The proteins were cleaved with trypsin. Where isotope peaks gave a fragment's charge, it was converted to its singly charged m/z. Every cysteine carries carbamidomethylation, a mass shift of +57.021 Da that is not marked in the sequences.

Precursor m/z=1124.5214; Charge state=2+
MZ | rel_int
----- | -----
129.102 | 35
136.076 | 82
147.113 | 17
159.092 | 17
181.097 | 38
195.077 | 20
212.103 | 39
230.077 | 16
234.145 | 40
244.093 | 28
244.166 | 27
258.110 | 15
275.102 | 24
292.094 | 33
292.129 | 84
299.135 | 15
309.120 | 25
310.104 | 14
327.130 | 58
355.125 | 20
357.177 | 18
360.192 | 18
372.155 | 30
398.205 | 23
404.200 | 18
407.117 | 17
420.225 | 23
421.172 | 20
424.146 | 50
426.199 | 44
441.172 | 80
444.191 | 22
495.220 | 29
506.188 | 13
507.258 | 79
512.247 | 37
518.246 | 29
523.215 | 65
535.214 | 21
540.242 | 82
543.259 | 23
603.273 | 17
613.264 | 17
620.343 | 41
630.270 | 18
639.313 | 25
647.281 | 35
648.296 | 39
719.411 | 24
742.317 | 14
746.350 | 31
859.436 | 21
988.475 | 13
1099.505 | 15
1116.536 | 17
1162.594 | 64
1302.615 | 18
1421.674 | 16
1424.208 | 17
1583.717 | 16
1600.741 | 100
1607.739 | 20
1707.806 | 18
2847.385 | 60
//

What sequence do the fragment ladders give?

The precursor's neutral mass is 2247.028 Da, given m/z 1124.5214 and charge 2+.

Reading the y ions from the C-terminus, with water plus a proton (19.018) as the start:
y1 147.113: +128.095 = K
y2 244.166: +97.053 = P
y3 404.200: +160.034 = C(+57.02)
y5 647.281: +243.081 = tentatively D + Q, or E + N, or G + W, order unknown
y6 746.350: +99.069 = V
y7 859.436: +113.086 = L/I
y8 988.475: +129.039 = E
y9 1116.536: +128.061 = Q
y10 1302.615: +186.079 = W
y? 1600.741: +298.126 = a gap that this step does not resolve
Final y -> MH+: 647.29 = a gap that this step does not resolve

For the b series, read from the N-terminus and start from a proton (1.007):
b2 292.129: +291.122 = tentatively Q + Y, order unknown
b3 421.172: +129.043 = E
b4 535.214: +114.042 = N
b5 648.296: +113.082 = L/I

So far the sequence reads [291.122 Da]ENL[298.126 Da]WQELV[243.081 Da]CPK, with masses in place of the unread parts. L stands for leucine or isoleucine, which have the same mass.

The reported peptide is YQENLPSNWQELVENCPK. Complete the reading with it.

The gap of 291.122 is YQ, calculated 291.122.
The gap of 298.126 is PSN, calculated 298.128.
The gap of 243.081 is EN, calculated 243.086.
Whole peptide: calculated 2247.027 Da, measured 2247.028.

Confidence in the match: high
Matched peaks:
mz,ion
129.102,y(1)-H2O
136.076,immonium Y
147.113,y(1)
159.092,immonium W
244.166,y(2)
275.102,b(2)-NH3
292.129,b(2)
299.135,internal PSN
357.177,internal ENL
404.200,y(3)
421.172,b(3)
444.191,internal WQE
535.214,b(4)
647.281,y(5)
648.296,b(5)
742.317,internal PSNWQE
746.350,y(6)
859.436,y(7)
988.475,y(8)
1099.505,y(9)-NH3
1116.536,y(9)
1302.615,y(10)
1583.717,y(13)-NH3
1600.741,y(13)